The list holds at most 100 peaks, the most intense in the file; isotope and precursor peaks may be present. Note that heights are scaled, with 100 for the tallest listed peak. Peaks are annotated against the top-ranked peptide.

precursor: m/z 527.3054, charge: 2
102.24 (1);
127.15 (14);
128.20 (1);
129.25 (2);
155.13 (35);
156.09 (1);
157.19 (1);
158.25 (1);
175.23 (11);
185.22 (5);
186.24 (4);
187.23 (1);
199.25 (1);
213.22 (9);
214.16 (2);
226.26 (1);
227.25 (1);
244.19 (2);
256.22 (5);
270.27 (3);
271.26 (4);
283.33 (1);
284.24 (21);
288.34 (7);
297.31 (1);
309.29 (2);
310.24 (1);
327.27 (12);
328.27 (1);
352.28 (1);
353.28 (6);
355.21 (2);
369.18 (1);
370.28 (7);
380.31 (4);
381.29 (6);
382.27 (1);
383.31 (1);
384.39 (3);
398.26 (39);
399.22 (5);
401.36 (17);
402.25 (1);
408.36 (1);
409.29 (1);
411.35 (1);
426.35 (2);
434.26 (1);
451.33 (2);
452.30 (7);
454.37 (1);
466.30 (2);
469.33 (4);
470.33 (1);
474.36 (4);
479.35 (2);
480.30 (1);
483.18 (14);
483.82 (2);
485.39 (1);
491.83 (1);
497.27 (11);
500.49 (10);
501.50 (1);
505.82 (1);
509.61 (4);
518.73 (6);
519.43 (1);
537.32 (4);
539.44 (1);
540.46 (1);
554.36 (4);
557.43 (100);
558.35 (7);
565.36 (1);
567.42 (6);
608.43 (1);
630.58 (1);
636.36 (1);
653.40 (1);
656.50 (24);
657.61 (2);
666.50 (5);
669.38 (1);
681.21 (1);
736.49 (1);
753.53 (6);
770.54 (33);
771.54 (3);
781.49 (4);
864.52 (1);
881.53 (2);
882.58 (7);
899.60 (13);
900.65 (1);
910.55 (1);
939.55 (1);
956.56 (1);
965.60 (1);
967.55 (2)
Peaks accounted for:
- a2, 127.15
- b2, 155.13
- y1, 175.23
- a3, 256.22
- y2-H2O, 270.27
- y2-NH3, 271.26
- b3, 284.24
- y2, 288.34
- a4, 370.28
- b4-H2O, 380.31
- b4-NH3, 381.29
- b4-NH3 isotope, 382.27
- y3-NH3, 384.39
- b4, 398.26
- b4 isotope, 399.22
- y3, 401.36
- y3 isotope, 402.25
- a5, 469.33
- b5, 497.27
- y4, 500.49
- y4 isotope, 501.50
- b6-NH3, 537.32
- b6, 554.36
- y5, 557.43
- y5 isotope, 558.35
- y6, 656.50
- y6 isotope, 657.61
- y7-NH3, 753.53
- y7, 770.54
- y7 isotope, 771.54
- y8-NH3, 882.58
- y8, 899.60
- y8 isotope, 900.65
Plausible peptides:
* (+26)-AGENVGVLLR, 85%
Explained intensity: 73%
Bond coverage: 8 of 9
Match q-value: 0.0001
Measured neutral mass: 1052.596 Da
Residues whose order the peaks leave open: A1-G2

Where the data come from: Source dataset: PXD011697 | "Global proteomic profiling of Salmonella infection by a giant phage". Sample source (organism): Salmonella phage SPN3US. Cleavage enzyme: trypsin. Data were collected on Orbitrap Fusion Lumos. The fragment scans are low resolution (about ±0.5 m/z).